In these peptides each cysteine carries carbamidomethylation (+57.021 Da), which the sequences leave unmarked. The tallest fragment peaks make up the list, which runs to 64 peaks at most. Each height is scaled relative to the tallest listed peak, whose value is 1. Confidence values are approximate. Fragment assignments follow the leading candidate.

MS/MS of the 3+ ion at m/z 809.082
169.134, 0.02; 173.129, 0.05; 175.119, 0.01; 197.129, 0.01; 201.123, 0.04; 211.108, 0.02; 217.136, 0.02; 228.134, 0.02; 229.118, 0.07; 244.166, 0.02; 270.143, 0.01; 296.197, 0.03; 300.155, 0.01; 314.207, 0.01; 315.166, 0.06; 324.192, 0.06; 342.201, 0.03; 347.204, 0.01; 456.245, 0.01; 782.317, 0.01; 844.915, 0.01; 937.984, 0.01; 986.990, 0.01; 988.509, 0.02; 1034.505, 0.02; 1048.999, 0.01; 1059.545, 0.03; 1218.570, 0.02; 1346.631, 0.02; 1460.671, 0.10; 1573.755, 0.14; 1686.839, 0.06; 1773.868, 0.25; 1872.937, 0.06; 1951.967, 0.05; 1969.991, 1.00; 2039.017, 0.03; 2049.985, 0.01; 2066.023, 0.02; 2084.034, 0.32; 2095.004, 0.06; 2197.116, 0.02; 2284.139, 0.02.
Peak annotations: y1 +R 175.119 | y3 +TA 347.204 | y11 1218.570 | y12 +Q 1346.631 | y13 +N 1460.671 | y14 +L 1573.755 | y15 +I 1686.839 | y16 +S 1773.868 | y17 +V 1872.937 | y18 +P 1969.991 | y19 +N 2084.034 | y20 +L 2197.116 | y21 +S 2284.139 | b2 +[Acetyl]-VS 229.118 | b3 +L 342.201 | b4 +N 456.245 | y18-H2O 1951.967 | y19-H2O 2066.023 | b2-H2O 211.108 | b3-H2O 324.192 | a2 201.123 | a3 314.207 | internal PV-CO 169.134 | internal PV 197.129 | internal LN 228.134 | internal SLN 315.166
Hits:
  [Acetyl]-VSLNPVSILNQGAEEERAETAR [secure]
Modifications: acetylation on the N-terminus; Molecular formula: C101H169N31O38; Monoisotopic mass: 2424.2245 Da; Bond coverage: 13 of 21; Protein's organism: Nematostella vectensis; Order taken from the database: G12-E19, T20-A21

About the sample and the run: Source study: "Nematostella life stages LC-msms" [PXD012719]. The sample was obtained from Nematostella vectensis. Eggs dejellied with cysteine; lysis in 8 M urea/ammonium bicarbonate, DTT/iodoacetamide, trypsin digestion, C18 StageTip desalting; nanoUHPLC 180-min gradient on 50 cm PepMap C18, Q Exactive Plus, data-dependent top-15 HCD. The proteins had been digested by trypsin. Multiply charged fragments may be listed at their singly charged m/z, since the data were charge-deconvoluted.